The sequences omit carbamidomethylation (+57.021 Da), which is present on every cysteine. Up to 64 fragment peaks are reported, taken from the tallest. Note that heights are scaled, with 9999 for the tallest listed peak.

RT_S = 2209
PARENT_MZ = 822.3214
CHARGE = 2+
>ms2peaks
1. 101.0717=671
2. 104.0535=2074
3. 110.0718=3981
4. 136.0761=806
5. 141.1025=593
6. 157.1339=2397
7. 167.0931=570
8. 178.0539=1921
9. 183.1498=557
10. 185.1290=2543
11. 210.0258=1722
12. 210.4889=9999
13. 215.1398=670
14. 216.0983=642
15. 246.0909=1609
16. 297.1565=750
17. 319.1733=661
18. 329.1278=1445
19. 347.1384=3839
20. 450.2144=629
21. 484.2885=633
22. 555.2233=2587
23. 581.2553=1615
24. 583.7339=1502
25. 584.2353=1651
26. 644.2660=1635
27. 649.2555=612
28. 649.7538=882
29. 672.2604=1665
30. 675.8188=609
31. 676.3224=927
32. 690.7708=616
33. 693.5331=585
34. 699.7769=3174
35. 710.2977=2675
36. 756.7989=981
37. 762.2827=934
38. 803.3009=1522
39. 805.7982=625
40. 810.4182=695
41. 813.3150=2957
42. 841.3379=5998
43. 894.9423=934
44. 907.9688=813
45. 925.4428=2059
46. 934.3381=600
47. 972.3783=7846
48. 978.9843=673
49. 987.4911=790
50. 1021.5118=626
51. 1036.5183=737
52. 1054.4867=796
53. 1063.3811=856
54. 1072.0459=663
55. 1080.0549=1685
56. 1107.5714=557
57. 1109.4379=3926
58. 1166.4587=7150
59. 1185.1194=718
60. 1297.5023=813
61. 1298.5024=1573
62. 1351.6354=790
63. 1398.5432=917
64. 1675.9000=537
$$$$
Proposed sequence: MNTMGHMMEMMGSR (confident, 99%)
PTMs: none
Chemical formula: C62H106N20O20S6
Explained intensity: 61%
Bonds covered: 11 of 13
Protein's organism: Homo sapiens
Precursor neutral mass: 1642.628 Da
Residues whose order the peaks leave open: G12-R14
Annotation:
  104.0535 Imm-M
  110.0718 Imm-H
  216.0983 NT internal
  246.0909 b2
  319.1733 y3
  329.1278 b3-H2O
  347.1384 b3
  450.2144 y4
  555.2233 y9++
  581.2553 y5
  583.7339 y10++
  584.2353 y10++ isotope
  644.2660 a6
  649.2555 y11++
  649.7538 y11++ isotope
  672.2604 b6
  690.7708 y12-H2O++
  699.7769 y12++
  710.2977 y6
  756.7989 y13++
  803.3009 b7
  813.3150 parent-H2O++
  841.3379 y7
  934.3381 b8
  972.3783 y8
  1063.3811 b9
  1109.4379 y9
  1166.4587 y10
  1297.5023 y11
  1398.5432 y12

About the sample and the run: The sample was prepared from Homo sapiens. MS/MS fragmentation: HCD.